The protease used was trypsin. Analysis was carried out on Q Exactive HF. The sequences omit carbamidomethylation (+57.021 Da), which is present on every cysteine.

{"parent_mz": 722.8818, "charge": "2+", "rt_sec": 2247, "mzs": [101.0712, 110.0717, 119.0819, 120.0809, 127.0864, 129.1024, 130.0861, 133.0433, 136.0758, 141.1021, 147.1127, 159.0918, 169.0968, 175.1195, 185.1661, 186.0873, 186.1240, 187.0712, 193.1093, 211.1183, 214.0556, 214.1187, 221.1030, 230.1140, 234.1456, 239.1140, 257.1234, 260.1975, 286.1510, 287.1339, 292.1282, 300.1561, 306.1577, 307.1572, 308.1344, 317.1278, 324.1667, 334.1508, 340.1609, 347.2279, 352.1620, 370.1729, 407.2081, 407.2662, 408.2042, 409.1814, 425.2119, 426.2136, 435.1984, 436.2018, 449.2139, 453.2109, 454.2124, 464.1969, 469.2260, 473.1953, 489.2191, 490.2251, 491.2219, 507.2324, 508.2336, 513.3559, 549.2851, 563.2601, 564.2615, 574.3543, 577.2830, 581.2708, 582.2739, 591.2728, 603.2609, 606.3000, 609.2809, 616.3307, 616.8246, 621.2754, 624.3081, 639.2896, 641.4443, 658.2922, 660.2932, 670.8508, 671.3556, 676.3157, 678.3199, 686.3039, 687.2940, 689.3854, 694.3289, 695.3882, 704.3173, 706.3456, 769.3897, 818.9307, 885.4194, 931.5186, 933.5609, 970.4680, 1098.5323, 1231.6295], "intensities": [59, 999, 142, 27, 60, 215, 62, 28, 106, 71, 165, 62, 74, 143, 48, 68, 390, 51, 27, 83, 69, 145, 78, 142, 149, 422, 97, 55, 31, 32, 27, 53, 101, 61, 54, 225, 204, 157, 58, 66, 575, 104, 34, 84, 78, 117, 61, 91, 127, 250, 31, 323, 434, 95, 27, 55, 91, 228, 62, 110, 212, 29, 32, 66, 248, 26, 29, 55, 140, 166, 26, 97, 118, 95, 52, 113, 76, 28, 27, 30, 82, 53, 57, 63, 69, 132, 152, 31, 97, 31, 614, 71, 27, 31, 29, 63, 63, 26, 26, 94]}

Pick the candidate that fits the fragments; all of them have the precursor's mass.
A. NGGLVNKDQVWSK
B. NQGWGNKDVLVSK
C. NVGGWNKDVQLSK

Select C (NVGGWNKDVQLSK). Matched fragment ions of the b and y series: 3 for A, 3 for B and 13 for C.

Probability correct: 99%
Explained peaks: 147.1127 -> y1+; 234.1456 -> y2+; 347.2279 -> y3+; 574.3543 -> y5+; 689.3854 -> y6+; 931.5186 -> y8+; 1231.6295 -> y11+; 616.3307 -> y11++; 214.1187 -> b2+; 436.2018 -> b8++; 970.4680 -> b9+; 1098.5323 -> b10+; 606.3000 -> b11++; 129.1024 -> y1-H2O+; 130.0861 -> y1-NH3+; 370.1729 -> b7-NH3++; 186.1240 -> a2+; 101.0712 -> imm. Q; 159.0918 -> imm. W